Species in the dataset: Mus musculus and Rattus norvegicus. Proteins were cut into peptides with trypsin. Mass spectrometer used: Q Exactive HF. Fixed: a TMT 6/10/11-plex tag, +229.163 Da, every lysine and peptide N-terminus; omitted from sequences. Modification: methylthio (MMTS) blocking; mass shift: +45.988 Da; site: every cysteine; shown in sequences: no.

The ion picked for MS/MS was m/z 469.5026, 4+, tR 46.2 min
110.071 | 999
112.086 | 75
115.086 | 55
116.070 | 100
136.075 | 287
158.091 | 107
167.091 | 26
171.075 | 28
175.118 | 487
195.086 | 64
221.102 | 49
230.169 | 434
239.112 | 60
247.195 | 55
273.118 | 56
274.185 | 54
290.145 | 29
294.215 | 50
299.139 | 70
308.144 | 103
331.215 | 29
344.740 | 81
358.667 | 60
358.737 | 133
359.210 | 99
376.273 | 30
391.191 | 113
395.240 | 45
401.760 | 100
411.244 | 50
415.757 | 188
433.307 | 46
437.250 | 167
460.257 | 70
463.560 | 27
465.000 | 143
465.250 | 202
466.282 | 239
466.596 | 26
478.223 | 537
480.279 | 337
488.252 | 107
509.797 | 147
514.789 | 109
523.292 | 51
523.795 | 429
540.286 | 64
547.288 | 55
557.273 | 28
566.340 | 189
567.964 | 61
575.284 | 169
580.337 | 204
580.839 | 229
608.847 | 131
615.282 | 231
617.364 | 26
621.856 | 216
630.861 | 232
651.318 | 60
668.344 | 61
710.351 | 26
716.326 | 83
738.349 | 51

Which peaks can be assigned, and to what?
{"175.118": "y1", "290.145": "y2", "391.191": "y3", "478.223": "y4", "615.282": "y5", "308.144": "y5++", "716.326": "y6", "358.667": "y6++", "294.215": "b1++", "358.737": "b2++", "415.757": "b3++", "480.279": "b4++", "523.795": "b5++", "580.337": "b6++", "630.861": "b7++", "466.596": "b8+++", "158.091": "y1-NH3", "273.118": "y2-NH3", "299.139": "y5-H2O++", "514.789": "b5-H2O++", "621.856": "b7-H2O++", "465.000": "parent-H2O++++", "465.250": "parent-NH3++++", "221.102": "int TH-H2O", "239.112": "int TH", "110.071": "immonium H", "112.086": "immonium R-NH3", "230.169": "tag ion", "580.839": "b6++ iso1"}

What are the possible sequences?
KENESLTHSTDR [confident, 99%]
Apparently also in the isolation window: EESYQEHVR [z=3] - y2 274.185, y3 411.244, b2 488.252, y4 540.286, b3 575.284, y5 668.344, b4 738.349